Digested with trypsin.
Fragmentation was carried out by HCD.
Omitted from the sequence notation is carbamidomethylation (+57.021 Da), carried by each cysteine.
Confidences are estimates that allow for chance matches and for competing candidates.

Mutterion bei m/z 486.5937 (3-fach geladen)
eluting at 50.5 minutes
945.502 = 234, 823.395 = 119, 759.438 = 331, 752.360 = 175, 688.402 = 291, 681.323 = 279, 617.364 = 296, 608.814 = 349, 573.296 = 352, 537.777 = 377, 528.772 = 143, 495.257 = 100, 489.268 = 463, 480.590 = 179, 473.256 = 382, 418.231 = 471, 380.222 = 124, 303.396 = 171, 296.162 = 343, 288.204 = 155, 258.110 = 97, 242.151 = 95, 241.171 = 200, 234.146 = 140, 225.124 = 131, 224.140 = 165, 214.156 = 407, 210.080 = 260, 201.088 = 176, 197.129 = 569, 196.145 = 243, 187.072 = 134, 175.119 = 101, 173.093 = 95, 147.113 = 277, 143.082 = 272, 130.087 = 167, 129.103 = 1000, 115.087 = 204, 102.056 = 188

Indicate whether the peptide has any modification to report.
None.

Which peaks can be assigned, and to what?
- imm. E, 102.06
- internal AA-CO, 115.09
- y1-H2O, 129.10
- y1-NH3, 130.09
- internal AA, 143.08
- y1, 147.11
- internal AE-CO, 173.09
- internal EG, 187.07
- internal AE, 201.09
- a2, 214.16
- b2-H2O, 224.14
- b2-NH3, 225.12
- y2, 234.15
- b2, 242.15
- internal AEG, 258.11
- b3-NH3, 296.16
- y8^2+, 380.22
- y4, 418.23
- y10^2+, 473.26
- parent-H2O^3+, 480.59
- y5, 489.27
- b5-H2O, 495.26
- y11-H2O^2+, 528.77
- y11^2+, 537.78
- y12^2+, 573.30
- y13^2+, 608.81
- y6, 617.36
- b7-H2O, 681.32
- y7, 688.40
- b8-H2O, 752.36
- y8, 759.44
- b9-H2O, 823.40
- y10, 945.50

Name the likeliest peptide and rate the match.
QLAAEGEAAKAPSSK, 99%

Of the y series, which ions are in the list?
y1, y2, y4, y5, y6, y7, y8, y10, y11, y12 and y13.

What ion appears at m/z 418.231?
The peak at m/z 418.231 is y4: the last 4 residues (PSSK), charge 1+.

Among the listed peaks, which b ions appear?
b2.

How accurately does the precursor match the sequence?
The theoretical value, m/z 486.5913, yields a relative error of +4.9 ppm.